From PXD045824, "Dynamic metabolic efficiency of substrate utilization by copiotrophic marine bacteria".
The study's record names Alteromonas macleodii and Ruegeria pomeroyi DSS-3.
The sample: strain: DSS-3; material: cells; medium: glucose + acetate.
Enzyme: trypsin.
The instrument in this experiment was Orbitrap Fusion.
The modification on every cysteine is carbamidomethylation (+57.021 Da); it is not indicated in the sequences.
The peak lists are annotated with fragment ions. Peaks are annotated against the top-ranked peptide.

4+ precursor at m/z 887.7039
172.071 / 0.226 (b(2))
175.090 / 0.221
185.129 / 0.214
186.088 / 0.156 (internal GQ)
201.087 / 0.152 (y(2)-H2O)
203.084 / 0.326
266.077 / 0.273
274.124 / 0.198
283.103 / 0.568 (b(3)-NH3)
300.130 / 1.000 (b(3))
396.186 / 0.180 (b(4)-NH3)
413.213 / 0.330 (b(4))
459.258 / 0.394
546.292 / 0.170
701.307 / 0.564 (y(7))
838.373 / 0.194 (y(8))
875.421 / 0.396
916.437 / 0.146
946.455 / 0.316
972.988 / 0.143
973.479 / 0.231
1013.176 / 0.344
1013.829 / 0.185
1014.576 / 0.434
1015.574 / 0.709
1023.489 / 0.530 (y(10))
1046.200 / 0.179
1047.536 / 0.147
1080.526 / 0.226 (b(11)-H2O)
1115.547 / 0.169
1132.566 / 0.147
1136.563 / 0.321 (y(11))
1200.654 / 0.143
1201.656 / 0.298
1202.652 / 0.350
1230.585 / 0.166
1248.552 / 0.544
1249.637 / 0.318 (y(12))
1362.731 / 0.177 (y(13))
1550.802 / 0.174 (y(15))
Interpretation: NGQLVGTVDVDKVTDDDLLGMIILGKHPGEQAEA
Match probability: 90%
Modified residues: none
Formula: C152H251N41O54S
Explained intensity: 43%
Bonds covered: 10 of 33
Source protein: Xylose ABC transporter, ATP-binding protein (xylG, Q5LV39)
Position in protein: 223-256
Taxon: Ruegeria pomeroyi
Order taken from the database: N1-G2, V5-L19, G20-M21, G25-K26, P28-A34